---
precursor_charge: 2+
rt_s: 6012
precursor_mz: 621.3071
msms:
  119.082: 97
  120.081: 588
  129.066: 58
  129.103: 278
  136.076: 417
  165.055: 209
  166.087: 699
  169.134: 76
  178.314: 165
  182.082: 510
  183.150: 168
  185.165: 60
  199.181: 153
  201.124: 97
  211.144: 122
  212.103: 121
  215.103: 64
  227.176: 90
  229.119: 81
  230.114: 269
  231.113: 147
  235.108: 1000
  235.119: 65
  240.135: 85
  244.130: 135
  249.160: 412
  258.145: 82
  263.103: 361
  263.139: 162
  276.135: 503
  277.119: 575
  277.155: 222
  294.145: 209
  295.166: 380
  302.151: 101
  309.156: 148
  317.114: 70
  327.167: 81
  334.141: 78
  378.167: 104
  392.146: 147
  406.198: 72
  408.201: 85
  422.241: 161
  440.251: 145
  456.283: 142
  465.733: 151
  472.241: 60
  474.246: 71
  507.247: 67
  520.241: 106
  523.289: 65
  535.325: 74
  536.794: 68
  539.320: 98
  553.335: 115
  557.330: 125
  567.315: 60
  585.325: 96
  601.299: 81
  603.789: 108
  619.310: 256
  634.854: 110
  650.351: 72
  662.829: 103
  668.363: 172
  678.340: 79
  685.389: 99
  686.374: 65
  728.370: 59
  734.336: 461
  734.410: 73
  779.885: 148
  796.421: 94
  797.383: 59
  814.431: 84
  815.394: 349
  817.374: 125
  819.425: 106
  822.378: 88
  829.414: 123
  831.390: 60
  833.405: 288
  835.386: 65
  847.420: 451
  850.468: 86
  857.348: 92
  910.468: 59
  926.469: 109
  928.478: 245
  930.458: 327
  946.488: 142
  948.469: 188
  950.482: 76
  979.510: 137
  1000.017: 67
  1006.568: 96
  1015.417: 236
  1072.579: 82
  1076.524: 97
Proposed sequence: DFEKVDLTQF
ID confidence: very high, 99%
Close rivals: none found
PTMs: none
Formula: C57H84N12O19
Precursor error: +1.7 ppm
Intensity explained: 41%
Cleavages seen: 8 of 9
Measured neutral mass: 1240.600 Da
Fragment ions:
imm F: 120.081
y1: 166.087
a2: 235.108
b2: 263.103
y2-H2O: 276.135
y2-NH3: 277.119
y2: 294.145
y3-NH3: 378.167
b3: 392.146
int KVDL: 456.283
b8-H2O++: 465.733
int EKVD: 472.241
b4: 520.241
b5-H2O: 601.299
b5: 619.310
b6: 734.336
a7: 819.425
b7-H2O: 829.414
b7: 847.420
y7: 850.468
b8-H2O: 930.458
b8: 948.469
y8: 979.510
b9: 1076.524

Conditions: Species sampled: Homo sapiens. The sample: method: Orbitrap Fusion Lumos, chymotrypsin digest, EThcD. Proteolytic enzyme: chymotrypsin. Fragmentation: HCD.